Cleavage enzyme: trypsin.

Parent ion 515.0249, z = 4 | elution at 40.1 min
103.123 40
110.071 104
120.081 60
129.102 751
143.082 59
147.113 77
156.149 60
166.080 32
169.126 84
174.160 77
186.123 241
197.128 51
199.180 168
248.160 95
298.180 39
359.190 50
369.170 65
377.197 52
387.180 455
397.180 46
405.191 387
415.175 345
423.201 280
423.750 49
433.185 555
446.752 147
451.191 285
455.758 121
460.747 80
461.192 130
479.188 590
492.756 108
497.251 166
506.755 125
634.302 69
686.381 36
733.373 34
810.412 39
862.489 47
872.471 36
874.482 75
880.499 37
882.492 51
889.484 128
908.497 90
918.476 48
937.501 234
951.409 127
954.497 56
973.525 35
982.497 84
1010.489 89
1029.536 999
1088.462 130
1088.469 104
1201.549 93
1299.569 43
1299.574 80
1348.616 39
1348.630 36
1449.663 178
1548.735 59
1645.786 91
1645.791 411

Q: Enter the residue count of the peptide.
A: Length: 19 residues.

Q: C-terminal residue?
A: Lysine (K)

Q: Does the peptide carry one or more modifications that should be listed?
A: Modifications to report: none.

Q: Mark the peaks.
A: 110.071 (Imm-H); 120.081 (Imm-F); 129.102 (y1-18); 147.113 (y1); 199.180 (a2); 248.160 (y2); 634.302 (y6); 733.373 (y7); 951.409 (y9); 1088.469 (y10); 1201.549 (y11); 1348.616 (y12); 1449.663 (y13); 1548.735 (y14); 1645.791 (y15)

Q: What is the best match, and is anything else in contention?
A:
1. LLGKPVTFLHDCVGDDVTK, 0.99

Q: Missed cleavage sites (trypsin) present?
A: No missed cleavages.